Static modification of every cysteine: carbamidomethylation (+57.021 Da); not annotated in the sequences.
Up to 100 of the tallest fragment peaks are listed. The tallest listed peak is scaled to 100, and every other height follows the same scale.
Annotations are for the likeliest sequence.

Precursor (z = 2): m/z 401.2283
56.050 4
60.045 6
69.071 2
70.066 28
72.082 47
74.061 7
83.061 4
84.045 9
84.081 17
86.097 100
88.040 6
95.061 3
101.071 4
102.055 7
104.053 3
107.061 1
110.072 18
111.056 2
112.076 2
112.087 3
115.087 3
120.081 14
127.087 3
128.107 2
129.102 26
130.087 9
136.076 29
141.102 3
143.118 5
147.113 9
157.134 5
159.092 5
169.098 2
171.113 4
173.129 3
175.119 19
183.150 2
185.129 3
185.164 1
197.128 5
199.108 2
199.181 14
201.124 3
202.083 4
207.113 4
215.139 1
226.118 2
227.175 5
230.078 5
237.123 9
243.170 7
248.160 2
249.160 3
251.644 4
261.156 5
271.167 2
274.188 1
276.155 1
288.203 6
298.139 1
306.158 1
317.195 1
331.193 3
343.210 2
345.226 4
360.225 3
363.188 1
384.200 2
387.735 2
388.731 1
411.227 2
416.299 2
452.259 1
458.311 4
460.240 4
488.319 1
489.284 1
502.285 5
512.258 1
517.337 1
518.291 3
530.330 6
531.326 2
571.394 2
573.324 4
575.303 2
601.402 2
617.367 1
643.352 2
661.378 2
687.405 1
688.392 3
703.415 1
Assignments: y1 +R (175.119); y2 +I (288.203); y4 +TE (518.291); y5 +V (617.367); a1 (60.045); immonium P (70.066); immonium V (72.082); immonium T (74.061); immonium E-H2O (84.045); immonium L/I (86.097); immonium E (102.055); immonium R-NH3 (112.087)
Match: SPVTEIR
Confidence: 25%
Close rivals: SPVTELR, probability 25%; LDDLGLR, probability 10%; another sequence or form, probability 40%
Observed mass: 800.442 Da

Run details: Species listed for the study: Homo sapiens and Mus musculus. PSD fractionation (sucrose/Triton/deoxycholate) or antibody immunoprecipitation from cortex lysate; SDS-PAGE, gel slices trypsin-digested, peptides extracted, stage-tip desalting; nanoLC (EASY-nLC1200) on Q Exactive Plus Orbitrap. Sample conditions: strain: hiPSC-derived induced neurons; material: induced neurons; time: 3 weeks; extract: postsynaptic density fraction. Digestion protease: trypsin. Dissociation method: HCD.